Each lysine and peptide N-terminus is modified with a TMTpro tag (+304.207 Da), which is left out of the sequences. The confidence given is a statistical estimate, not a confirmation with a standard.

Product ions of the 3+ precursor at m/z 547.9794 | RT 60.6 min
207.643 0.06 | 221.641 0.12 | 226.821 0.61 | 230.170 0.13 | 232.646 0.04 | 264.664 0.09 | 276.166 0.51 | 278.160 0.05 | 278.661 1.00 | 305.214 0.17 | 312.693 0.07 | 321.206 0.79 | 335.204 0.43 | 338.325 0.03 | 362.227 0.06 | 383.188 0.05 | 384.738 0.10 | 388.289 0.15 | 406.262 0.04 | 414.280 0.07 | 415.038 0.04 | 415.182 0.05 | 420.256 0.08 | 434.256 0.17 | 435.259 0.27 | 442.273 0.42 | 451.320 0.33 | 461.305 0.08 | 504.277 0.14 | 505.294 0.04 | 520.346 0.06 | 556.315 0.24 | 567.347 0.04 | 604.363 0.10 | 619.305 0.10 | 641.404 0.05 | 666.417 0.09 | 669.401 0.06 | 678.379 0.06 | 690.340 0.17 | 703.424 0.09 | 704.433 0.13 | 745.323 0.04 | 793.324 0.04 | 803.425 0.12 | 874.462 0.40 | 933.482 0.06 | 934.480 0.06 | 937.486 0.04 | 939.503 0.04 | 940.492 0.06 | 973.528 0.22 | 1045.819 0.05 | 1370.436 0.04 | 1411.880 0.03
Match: HNIVAIADIDTR (prob. 0.99)
Mods: only the fixed ones | Calculated monoisotopic mass: 1640.9171 Da | Mass error: -0.4 ppm | Explained intensity: 52% | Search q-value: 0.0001
Fragment annotation: b2^2+ 278.66, y2 276.17, b3^2+ 335.20, b1 442.27, y8 874.46, b2 556.32, y9 973.53, intact tag 305.21, y6 690.34, y4 504.28, b1^2+ 221.64, y7 803.43, y5 619.31, b4^2+ 384.74, b5^2+ 420.26, a1 414.28, b3 669.40, int ADID 415.18, a3 641.40

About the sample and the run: The enzyme used for digestion was trypsin. MS used: Orbitrap Fusion Lumos.